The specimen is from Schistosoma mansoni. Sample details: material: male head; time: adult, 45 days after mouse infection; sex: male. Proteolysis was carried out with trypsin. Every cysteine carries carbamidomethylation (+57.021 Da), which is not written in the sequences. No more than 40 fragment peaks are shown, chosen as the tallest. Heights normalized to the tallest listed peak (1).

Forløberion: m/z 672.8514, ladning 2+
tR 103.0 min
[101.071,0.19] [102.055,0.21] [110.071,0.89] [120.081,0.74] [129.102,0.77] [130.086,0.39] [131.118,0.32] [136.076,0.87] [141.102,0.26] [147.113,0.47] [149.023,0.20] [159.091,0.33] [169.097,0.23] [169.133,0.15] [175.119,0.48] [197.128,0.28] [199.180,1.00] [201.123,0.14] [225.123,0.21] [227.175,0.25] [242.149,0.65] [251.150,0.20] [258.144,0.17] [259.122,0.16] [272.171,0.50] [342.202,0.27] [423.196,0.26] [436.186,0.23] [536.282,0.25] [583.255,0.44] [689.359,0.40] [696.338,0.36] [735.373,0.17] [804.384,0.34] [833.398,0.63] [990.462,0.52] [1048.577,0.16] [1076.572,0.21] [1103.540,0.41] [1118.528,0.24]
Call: LIDAVHLFCEK
ID confidence: secure, 99%
Chemical formula: C61H97N15O17S; Share of listed intensity explained: 50%; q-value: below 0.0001; Species: Schistosoma mansoni; Measured neutral mass: 1343.688 Da; Residues whose order the peaks leave open: A4-V5, C9-E10
Ion assignments:
[101.071,0.19] [unassigned] [102.055,0.21] [imm E] [110.071,0.89] [imm H] [120.081,0.74] [imm F] [129.102,0.77] [y1-H2O] [130.086,0.39] [y1-NH3] [131.118,0.32] [unassigned] [136.076,0.87] [unassigned] [141.102,0.26] [unassigned] [147.113,0.47] [y1] [149.023,0.20] [unassigned] [159.091,0.33] [unassigned] [169.097,0.23] [unassigned] [169.133,0.15] [unassigned] [175.119,0.48] [unassigned] [197.128,0.28] [unassigned] [199.180,1.00] [a2] [201.123,0.14] [unassigned] [225.123,0.21] [unassigned] [227.175,0.25] [b2] [242.149,0.65] [unassigned] [251.150,0.20] [int HL] [258.144,0.17] [y2-H2O] [259.122,0.16] [unassigned] [272.171,0.50] [unassigned] [342.202,0.27] [b3] [423.196,0.26] [int DAVH] [436.186,0.23] [y3] [536.282,0.25] [unassigned] [583.255,0.44] [y4] [689.359,0.40] [unassigned] [696.338,0.36] [y5] [735.373,0.17] [unassigned] [804.384,0.34] [unassigned] [833.398,0.63] [y6] [990.462,0.52] [unassigned] [1048.577,0.16] [unassigned] [1076.572,0.21] [unassigned] [1103.540,0.41] [unassigned] [1118.528,0.24] [y9]